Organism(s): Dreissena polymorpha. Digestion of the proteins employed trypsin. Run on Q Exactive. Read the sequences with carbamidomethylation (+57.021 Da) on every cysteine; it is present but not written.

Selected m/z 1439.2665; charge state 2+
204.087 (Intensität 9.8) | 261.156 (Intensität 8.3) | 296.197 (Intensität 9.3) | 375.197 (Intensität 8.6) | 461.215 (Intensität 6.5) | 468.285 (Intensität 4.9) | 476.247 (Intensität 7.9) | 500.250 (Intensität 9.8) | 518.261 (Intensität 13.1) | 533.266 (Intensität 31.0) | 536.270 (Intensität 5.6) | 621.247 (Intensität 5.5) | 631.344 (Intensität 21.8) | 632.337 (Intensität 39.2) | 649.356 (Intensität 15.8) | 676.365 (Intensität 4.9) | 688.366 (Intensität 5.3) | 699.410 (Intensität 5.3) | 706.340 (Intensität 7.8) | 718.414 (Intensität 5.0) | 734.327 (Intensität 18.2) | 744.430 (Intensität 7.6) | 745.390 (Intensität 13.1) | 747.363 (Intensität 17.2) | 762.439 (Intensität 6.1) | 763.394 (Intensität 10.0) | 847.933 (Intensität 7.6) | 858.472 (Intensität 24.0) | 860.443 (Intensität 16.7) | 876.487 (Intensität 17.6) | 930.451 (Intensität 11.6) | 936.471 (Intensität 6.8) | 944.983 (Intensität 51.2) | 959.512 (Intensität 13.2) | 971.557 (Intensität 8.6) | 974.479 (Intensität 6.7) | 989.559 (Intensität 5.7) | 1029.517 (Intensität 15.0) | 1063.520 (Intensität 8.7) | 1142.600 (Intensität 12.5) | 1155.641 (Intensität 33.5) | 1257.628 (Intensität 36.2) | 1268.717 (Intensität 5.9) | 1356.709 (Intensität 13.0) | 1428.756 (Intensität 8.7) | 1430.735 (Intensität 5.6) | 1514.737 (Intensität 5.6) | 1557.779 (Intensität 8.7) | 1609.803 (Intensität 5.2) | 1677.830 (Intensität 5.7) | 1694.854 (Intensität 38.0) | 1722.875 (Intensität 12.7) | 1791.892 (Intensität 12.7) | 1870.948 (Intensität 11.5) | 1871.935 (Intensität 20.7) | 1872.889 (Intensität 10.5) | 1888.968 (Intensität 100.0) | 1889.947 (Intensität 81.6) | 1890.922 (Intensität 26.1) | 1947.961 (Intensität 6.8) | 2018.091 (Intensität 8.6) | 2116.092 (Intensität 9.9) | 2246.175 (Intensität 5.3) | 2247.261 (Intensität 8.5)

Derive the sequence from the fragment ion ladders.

At charge 2+, a precursor m/z of 1439.2665 gives a neutral mass of 2876.518 Da.

y series, read from the C-terminus, starting from water plus a proton (19.018):
y2 261.156: +242.138 = perhaps E + L/I, or K + N (order unknown)
y3 375.197: +114.041 = N
y4 476.247: +101.050 = T
y5 533.266: +57.019 = G
y6 632.337: +99.071 = V
y7 747.363: +115.026 = D
y8 860.443: +113.080 = L/I
y9 959.512: +99.069 = V
y11 1155.641: +196.129 = perhaps P + V (order unknown)
y12 1268.717: +113.076 = L/I
y13 1428.756: +160.039 = C(+57.02)
y14 1557.779: +129.023 = E
y15 1694.854: +137.075 = H
y16 1791.892: +97.038 = P
Last y -> MH+ (whole peptide): 1085.63 = residues left unassigned

The b ions, taken from the N-terminus, build up from a proton (1.007):
b? 649.356: +648.349 = residues left unassigned
b? 762.439: +113.083 = L/I
b? 876.487: +114.048 = possibly N, or G + G
b? 989.559: +113.072 = L/I
b? 1609.803: +620.244 = residues left unassigned
b? 1722.875: +113.072 = L/I
b? 2246.175: +523.300 = residues left unassigned

The complement of y 1791.892 lies 97.08 from b 989.559: P

Sequence with mass gaps: [648.349]L[114.048]LPPHECL[196.129]VLDVGTN[242.138]. I and L are not distinguished.

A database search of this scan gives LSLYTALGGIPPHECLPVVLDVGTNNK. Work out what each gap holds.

648.349 Da is LSLYTA, whose residues add up to 648.348.
114.048 Da is GG, whose residues add up to 114.043.
196.129 Da is PV, whose residues add up to 196.121.
242.138 Da is NK, whose residues add up to 242.138.
Its calculated mass is 2876.511 Da, and the precursor gives 2876.518.

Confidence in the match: very strong
Labelled peaks: y2 = 261.156 | b3-H2O = 296.197 | y3 = 375.197 | internal PPHE = 461.215 | y4 = 476.247 | y5 = 533.266 | internal PPHEC = 621.247 | b6-H2O = 631.344 | y6 = 632.337 | b6 = 649.356 | internal PPHECL = 734.327 | b7-H2O = 744.430 | y7 = 747.363 | b7 = 762.439 | y15++ = 847.933 | b9-H2O = 858.472 | y8 = 860.443 | b9 = 876.487 | y17-NH3++ = 936.471 | y17++ = 944.983 | y9 = 959.512 | b10-H2O = 971.557 | b10 = 989.559 | y11 = 1155.641 | y12 = 1268.717 | y13 = 1428.756 | precursor-NH3++ = 1430.735 | y14 = 1557.779 | b15 = 1609.803 | y15-NH3 = 1677.830 | y15 = 1694.854 | b16 = 1722.875 | y16 = 1791.892 | y17-H2O = 1870.948 | y17-NH3 = 1871.935 | y17 = 1888.968 | b19 = 2018.091 | y20 = 2116.092 | b21 = 2246.175